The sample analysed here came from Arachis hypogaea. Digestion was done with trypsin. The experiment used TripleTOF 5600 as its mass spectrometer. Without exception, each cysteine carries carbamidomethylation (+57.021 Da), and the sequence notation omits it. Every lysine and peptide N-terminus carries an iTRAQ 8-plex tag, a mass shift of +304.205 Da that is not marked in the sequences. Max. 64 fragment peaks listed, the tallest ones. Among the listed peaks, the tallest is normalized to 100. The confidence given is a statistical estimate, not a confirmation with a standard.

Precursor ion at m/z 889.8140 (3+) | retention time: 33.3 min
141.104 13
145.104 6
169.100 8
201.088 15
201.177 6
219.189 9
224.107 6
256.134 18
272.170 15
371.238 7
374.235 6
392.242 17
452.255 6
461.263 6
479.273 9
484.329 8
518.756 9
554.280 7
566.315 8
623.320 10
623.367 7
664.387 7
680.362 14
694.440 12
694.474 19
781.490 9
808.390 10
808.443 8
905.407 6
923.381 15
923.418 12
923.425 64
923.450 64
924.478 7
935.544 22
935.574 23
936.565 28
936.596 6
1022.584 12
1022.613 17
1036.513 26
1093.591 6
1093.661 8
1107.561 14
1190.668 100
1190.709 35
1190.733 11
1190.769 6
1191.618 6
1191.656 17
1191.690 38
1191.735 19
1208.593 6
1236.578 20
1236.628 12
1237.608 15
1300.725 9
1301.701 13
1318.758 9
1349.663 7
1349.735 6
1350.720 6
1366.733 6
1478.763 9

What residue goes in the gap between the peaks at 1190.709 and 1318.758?
The gap comes to 128.049. The residue that fits is glutamine (Q), residue mass 128.059.

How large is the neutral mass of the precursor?
The calculation (m/z − 1.00728) × 3 returns 2666.420 Da.

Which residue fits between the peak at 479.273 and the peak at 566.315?
Between the peaks lies a gap of 87.042, matching serine (S), for which the residue mass is 87.032.

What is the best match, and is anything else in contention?
SSSGGQDIAELQPASPGSPLLVPR (confident)

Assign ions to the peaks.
{"y2+": 272.170, "y3+": 371.238, "b1+": 392.242, "b2-H2O+": 461.263, "b2+": 479.273, "y4+": 484.329, "b3+": 566.315, "b4+": 623.320, "b5+": 680.362, "y6+": 694.474, "y7+": 781.490, "b7+": 923.425, "y9+": 935.574, "y10+": 1022.613, "b8+": 1036.513, "b9+": 1107.561, "y12+": 1190.709, "a10+": 1208.593, "b10+": 1236.578, "y13-H2O+": 1300.725, "y13-NH3+": 1301.701, "y13+": 1318.758, "b11+": 1349.663}

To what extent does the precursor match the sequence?
The calculated value is m/z 889.8133, and the resulting error is +0.7 ppm.

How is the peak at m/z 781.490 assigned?
For m/z 781.490, the assignment is y7+: the last 7 residues (SPLLVPR), charge 1+.

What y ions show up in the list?
y2, y3, y4, y6, y7, y9, y10, y12 and y13.